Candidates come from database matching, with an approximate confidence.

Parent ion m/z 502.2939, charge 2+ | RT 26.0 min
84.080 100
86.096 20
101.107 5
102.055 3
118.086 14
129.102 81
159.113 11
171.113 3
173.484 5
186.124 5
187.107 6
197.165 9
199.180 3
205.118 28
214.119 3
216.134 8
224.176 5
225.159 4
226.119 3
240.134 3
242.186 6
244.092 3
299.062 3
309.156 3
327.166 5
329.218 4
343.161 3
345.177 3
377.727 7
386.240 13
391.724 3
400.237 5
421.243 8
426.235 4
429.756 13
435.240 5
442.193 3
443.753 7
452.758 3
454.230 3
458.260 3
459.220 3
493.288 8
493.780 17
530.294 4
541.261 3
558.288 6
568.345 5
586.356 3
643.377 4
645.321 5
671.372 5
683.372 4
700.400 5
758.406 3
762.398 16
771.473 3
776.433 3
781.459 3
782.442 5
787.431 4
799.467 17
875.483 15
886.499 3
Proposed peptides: {"KLSKENVSV": "firm"}
Modified residues: none
Chemical formula: C43H78N12O15
Error: +2.3 ppm
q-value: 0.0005
From protein: Capping protein-inhibiting regulator of actin dynamics (CRACD, Q6ZU35)
Neutral mass: 1002.573 Da
Order taken from the database: K4-E5
Interpreted peaks: 84.080: Imm-K-NH3 | 86.096: Imm-L/I | 101.107: a1+ | 102.055: Imm-E | 118.086: y1+ | 187.107: y2-H2O+ | 205.118: y2+ | 224.176: b2-H2O+ | 225.159: b2-NH3+ | 242.186: b2+ | 327.166: SKE-H2O internal | 329.218: b3+ | 343.161: ENV internal | 345.177: SKE internal | 391.724: b7-NH3++ | 400.237: b7++ | 435.240: b8-NH3++ | 443.753: b8++ | 458.260: LSKE internal | 459.220: SKEN internal | 493.288: parent-H2O++ | 493.780: parent-NH3++ | 568.345: b5-H2O+ | 586.356: b5+ | 683.372: b6-NH3+ | 700.400: b6+ | 762.398: y7+ | 771.473: a7+ | 781.459: b7-H2O+ | 782.442: b7-NH3+ | 799.467: b7+ | 875.483: y8+ | 886.499: b8+

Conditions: Sample species: Homo sapiens. Conditions of this sample: run type: fraction series; strain: SK-N-MC expressing HLA-A*02:01; material: cells; health: Ewing sarcoma; treatment: interferon gamma; dose: 100 IU/mL; time: 24 h; extract: HLA class I peptides (bb7.2 immunoprecipitation); fraction: 1. The peptides were measured without protease digestion. MS2 spectra: HCD, acquired on Orbitrap Fusion.